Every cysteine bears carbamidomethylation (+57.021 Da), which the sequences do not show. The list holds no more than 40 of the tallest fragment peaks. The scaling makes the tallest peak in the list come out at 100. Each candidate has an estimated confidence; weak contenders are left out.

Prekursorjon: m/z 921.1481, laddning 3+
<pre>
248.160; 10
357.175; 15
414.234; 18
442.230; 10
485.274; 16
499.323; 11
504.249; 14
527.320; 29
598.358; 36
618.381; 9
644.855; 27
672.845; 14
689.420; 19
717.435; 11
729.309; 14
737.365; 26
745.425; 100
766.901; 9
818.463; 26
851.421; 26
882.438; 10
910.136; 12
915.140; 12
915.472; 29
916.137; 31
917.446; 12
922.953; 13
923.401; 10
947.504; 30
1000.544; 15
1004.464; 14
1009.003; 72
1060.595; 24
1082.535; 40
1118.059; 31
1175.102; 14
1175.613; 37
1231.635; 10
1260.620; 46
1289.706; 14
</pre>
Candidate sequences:
- LKGDIAFPSATENEIDIEEAKELTK: 99%
Modifications: none
Formula: C121H197N29O44
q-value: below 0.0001
Precursor neutral mass: 2760.422 Da
Fragment annotation:
<pre>
248.160; 10 [y2]
357.175; 15 [internal-NEI]
414.234; 18 [b4]
442.230; 10 [unknown]
485.274; 16 [unknown]
499.323; 11 [a5]
504.249; 14 [unknown]
527.320; 29 [b5]
598.358; 36 [b6]
618.381; 9 [y5]
644.855; 27 [y11^2+]
672.845; 14 [b13^2+]
689.420; 19 [y6]
717.435; 11 [a7]
729.309; 14 [unknown]
737.365; 26 [b14^2+]
745.425; 100 [b7]
766.901; 9 [unknown]
818.463; 26 [y7]
851.421; 26 [b16^2+]
882.438; 10 [unknown]
910.136; 12 [unknown]
915.140; 12 [parent-H2O^3+]
915.472; 29 [parent-NH3^3+]
916.137; 31 [unknown]
917.446; 12 [unknown]
922.953; 13 [unknown]
923.401; 10 [unknown]
947.504; 30 [y8]
1000.544; 15 [b10]
1004.464; 14 [unknown]
1009.003; 72 [y18^2+]
1060.595; 24 [y9]
1082.535; 40 [y19^2+]
1118.059; 31 [y20^2+]
1175.102; 14 [unknown]
1175.613; 37 [y10]
1231.635; 10 [unknown]
1260.620; 46 [y23^2+]
1289.706; 14 [unknown]
</pre>

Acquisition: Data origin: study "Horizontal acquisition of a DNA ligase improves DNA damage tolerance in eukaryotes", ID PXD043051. The sample was sourced from Adineta vaga. Recorded for this sample: material: whole animal soluble protein extract. Proteolytic enzyme: trypsin. The mass spectrometer was timsTOF Pro.